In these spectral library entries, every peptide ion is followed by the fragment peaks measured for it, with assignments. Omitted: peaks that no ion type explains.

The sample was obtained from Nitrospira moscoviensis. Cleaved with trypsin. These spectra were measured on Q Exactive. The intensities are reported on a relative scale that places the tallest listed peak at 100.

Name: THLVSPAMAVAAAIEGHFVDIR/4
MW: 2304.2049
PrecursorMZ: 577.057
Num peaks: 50
167.092 3 GH-CO internal
169.096 5 PA internal
171.112 9 AV internal
175.089 3 AM-CO internal
175.118 14 y1
185.127 3 AI internal
195.087 6 GH internal
203.083 5 AM internal
214.117 14 AAA internal
239.113 18 b2
242.149 11 AVA internal
256.164 2 AAI internal
271.174 4 y2-NH3
288.201 100 y2
313.185 6 AVAA internal
318.180 3 b6²⁺
324.130 3 EGH internal
352.196 21 b3
393.715 3 y6²⁺
403.230 4 y3
419.213 4 b8²⁺
422.227 2 y7²⁺
451.264 14 b4
454.734 5 b9²⁺
477.741 2 y8-H2O²⁺
486.748 3 y8²⁺
499.227 4 HFVD internal
502.295 5 y4
520.284 10 b5-H2O
538.297 15 b5
543.285 5 y9²⁺
578.806 6 y10²⁺
614.326 6 y11²⁺
649.362 12 y5
649.844 7 y12²⁺
650.349 8 y12²⁺ iso1
678.393 3 a7
688.374 3 b7-H2O
706.384 37 b7
786.422 8 y6
819.418 2 b8-H2O
837.423 12 b8
843.440 20 y7
908.460 17 b9
954.474 2 y8-H2O
972.482 25 y8
1085.564 9 y9
1156.608 5 y10
1227.633 3 y11
1298.672 2 y12
How sure: 99%

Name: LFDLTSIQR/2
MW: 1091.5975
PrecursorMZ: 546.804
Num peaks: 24
84.045 3 imm(Q-NH3)
86.097 100 imm(L/I)
112.088 2 imm(R-NH3)
120.080 49 imm(F)
173.127 2 SI-CO internal
175.118 13 y1
187.143 5 LT-CO internal
197.128 4 LT-H2O internal
201.123 4 SI internal
215.138 3 LT internal
233.164 39 a2
261.158 9 b2
263.102 4 FD internal
286.150 5 y2-NH3
303.174 3 y2
376.185 14 b3
416.257 2 y3
503.291 10 y4
604.338 18 y5
717.418 18 y6
814.435 2 y7-H2O
815.420 2 y7-NH3
832.449 40 y7
979.514 7 y8
How sure: 99%

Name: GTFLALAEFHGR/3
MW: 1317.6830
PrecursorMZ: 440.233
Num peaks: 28
110.071 9 imm(H)
120.080 100 imm(F)
131.081 15 a2
141.066 3 b2-H2O
157.133 35 LA-CO internal
159.076 7 b2
173.091 4 AE-CO internal
175.118 7 y1
185.103 6 y3²⁺
185.127 28 LA internal
201.086 5 AE internal
232.139 10 y2
233.163 23 FL-CO internal
256.163 3 ALA internal
258.635 7 y4²⁺
261.158 12 FL internal
288.133 13 b3-H2O
314.151 5 y5-H2O²⁺
358.675 11 y6²⁺
369.198 12 y3
414.172 3 EFH internal
415.215 13 y7²⁺
450.736 7 y8²⁺
516.264 20 y4
645.303 13 y5
716.340 37 y6
829.417 13 y7
900.454 9 y8
How sure: 99%

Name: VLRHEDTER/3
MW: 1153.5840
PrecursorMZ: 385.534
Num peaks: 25
84.045 27 imm(E-H2O)
86.097 47 imm(L/I)
102.055 34 imm(E)
110.071 100 imm(H)
112.087 22 imm(R-NH3)
157.108 7 y1-H2O
158.092 11 y1-NH3
175.118 88 y1
185.164 20 a2
267.107 7 HE internal
270.191 9 LR internal
304.160 8 y2
369.260 13 b3
375.695 7 b6²⁺
393.670 15 y6²⁺
405.207 54 y3
463.208 15 y7-NH3²⁺
471.719 30 y7²⁺
506.315 10 b4
519.254 8 y8-H2O²⁺
519.749 8 y8-NH3²⁺
520.233 25 y4
528.263 85 y8²⁺
649.273 16 y5
786.334 17 y6
How sure: 99%